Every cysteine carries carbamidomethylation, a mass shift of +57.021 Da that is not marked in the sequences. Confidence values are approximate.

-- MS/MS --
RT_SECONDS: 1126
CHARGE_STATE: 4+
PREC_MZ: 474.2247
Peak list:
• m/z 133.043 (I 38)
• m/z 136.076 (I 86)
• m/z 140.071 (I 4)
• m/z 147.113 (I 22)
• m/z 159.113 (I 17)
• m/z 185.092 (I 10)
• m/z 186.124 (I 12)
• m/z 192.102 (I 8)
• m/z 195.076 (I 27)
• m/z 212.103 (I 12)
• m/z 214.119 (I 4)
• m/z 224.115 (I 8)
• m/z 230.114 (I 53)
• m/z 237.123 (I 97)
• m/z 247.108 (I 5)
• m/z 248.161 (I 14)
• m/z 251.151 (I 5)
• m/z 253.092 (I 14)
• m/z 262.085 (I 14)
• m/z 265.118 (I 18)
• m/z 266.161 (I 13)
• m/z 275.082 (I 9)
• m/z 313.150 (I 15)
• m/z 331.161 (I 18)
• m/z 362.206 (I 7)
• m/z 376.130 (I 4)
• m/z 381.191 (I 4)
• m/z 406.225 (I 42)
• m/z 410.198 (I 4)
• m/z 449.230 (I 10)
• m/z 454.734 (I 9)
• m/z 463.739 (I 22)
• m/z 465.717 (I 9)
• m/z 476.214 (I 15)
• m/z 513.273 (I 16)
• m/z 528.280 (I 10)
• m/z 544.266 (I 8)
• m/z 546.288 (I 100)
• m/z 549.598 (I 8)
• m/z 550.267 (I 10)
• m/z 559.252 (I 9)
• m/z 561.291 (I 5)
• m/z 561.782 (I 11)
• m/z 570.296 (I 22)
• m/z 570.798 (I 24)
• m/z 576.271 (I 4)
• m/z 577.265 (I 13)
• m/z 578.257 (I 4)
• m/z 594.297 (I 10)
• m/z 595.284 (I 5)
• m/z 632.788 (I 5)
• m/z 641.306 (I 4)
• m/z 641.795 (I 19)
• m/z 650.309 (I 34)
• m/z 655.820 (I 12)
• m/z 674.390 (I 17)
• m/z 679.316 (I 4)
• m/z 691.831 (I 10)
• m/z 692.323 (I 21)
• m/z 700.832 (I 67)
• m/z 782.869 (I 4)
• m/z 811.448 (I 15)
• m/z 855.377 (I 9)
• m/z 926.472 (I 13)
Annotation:
  147.113 y1 +K
  248.161 y2 +T
  362.206 y3 +N
  546.288 y5 +PS
  674.390 y6 +K
  811.448 y7 +H
  406.225 y7++
  926.472 y8 +D
  463.739 y8++
  513.273 y9++ +V
  570.296 y10++ +N
  650.309 y11++ +C
  700.832 y12++ +T
  230.114 b2 +TQ
  331.161 b3 +T
  528.280 y5-H2O
  454.734 y8-H2O++
  561.291 y10-H2O++
  561.782 y10-NH3++
  641.306 y11-H2O++
  641.795 y11-NH3++
  691.831 y12-H2O++
  692.323 y12-NH3++
  212.103 b2-H2O
  313.150 b3-H2O
  476.214 b4-H2O
  577.265 b5-H2O
  185.092 internal PS
  186.124 internal NV-CO
  214.119 internal NV
  237.123 internal TY-CO
  247.108 internal TY-H2O
  253.092 internal DH
  262.085 internal TC
  265.118 internal TY
  266.161 internal HK
  275.082 internal CN
  376.130 internal TCN
  381.191 internal DHK
  133.043 imm(C(cam))
  136.076 imm(Y)
  570.798 y10++ 13C
Candidates:
  TQTYTCNVDHKPSNTK: 99%
Elemental formula: C78H124N24O29S
Calculated monoisotopic mass: 1892.8687 Da
Intensity explained: 84%
Order not shown by the fragments: T1-Q2, P12-S13

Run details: The sample under study is from Homo sapiens. Sample conditions: material: serum antibodies; extract: desmoglein affinity column unbound fraction; method: LC-MS/MS, Q Exactive Plus. Fragmentation: HCD.